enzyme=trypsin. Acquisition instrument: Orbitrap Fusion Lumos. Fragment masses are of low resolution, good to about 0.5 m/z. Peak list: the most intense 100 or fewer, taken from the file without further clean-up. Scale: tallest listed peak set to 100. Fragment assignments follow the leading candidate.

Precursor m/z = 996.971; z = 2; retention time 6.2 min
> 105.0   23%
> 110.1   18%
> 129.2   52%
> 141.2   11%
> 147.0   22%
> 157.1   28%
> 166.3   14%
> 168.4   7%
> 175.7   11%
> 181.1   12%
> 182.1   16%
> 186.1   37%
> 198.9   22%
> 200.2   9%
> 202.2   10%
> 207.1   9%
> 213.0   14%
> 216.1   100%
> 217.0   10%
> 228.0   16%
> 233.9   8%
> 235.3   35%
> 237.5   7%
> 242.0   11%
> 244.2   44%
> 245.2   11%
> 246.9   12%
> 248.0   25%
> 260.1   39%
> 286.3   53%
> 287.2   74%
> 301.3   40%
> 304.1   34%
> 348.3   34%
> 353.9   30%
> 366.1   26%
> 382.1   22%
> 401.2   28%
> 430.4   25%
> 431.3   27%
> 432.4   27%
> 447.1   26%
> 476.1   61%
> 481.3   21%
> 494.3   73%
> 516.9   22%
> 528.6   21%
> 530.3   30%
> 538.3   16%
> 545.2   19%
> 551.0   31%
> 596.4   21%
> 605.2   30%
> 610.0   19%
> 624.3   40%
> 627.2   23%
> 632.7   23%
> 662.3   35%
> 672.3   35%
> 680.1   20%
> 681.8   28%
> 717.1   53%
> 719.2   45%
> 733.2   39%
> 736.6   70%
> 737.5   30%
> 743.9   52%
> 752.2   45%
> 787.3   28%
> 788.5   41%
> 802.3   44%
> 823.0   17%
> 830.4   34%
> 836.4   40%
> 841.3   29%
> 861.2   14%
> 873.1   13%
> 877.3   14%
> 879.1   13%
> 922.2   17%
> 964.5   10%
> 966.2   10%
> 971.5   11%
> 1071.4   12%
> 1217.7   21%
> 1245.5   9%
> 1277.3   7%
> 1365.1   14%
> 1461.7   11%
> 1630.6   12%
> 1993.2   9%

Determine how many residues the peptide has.
17 residues.

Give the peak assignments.
y1+ +K (147.0), y2+ +L (260.1), y4+ +PH (494.3), y6+ +NQ (736.6), y10+ (1277.3), b2+ +SQ (216.1), b3+ +A (287.2), b4+ +N (401.2), y1-H2O+ (129.2), y12-H2O+ (1461.7), b2-NH3+ (198.9), imm H (110.1), y6+ 13C (737.5)

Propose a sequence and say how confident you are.
SQANLDSC[+57.0215]PFHNQPHLK
Confidence: secure